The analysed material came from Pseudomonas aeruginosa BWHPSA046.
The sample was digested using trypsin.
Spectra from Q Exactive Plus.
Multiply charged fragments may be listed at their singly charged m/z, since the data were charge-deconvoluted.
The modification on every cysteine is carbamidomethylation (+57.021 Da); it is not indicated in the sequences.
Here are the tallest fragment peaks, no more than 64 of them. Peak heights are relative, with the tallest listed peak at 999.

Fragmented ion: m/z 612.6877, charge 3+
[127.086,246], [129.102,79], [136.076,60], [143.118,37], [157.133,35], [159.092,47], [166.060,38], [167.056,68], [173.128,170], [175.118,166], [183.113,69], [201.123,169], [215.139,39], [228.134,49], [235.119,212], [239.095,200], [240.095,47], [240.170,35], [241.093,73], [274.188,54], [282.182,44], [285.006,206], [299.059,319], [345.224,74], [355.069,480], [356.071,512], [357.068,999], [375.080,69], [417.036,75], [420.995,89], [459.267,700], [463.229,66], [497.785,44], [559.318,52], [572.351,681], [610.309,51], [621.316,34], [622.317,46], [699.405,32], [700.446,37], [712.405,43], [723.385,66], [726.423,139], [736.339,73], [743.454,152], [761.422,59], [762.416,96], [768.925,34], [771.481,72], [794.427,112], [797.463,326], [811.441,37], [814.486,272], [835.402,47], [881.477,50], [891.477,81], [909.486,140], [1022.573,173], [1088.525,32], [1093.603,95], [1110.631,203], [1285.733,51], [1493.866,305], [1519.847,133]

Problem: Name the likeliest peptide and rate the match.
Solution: {"VTVPHIDFLAK[+43.0058]INAVR": 0.90}

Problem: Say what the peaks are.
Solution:
  459.267 y4
  572.351 y5
  797.463 y7-NH3
  814.486 y7
  235.119 int PH
  1022.573 b9
  173.128 a2
  201.123 b2
  175.118 y1
  743.454 y6
  909.486 b8
  726.423 y6-NH3
  1519.847 y13-NH3
  762.416 b7
  1093.603 b10
  891.477 b8-H2O
  345.224 y3
  183.113 b2-H2O
  463.229 int PHID
  723.385 int PHIDFL
  274.188 y2
  1285.733 y11-NH3
  228.134 int IN
  282.182 b3-H2O
  768.925 y13 2+

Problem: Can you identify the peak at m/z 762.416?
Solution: Peak at m/z 762.416, assigned b7: the first 7 residues (VTVPHID), charge 1+.

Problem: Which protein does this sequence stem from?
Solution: Isocitrate lyase (PA2634, Q9I0K4), residues 229 to 244.

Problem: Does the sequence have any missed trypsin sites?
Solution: None were missed.

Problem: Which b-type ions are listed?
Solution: b2, b7, b8, b9 and b10.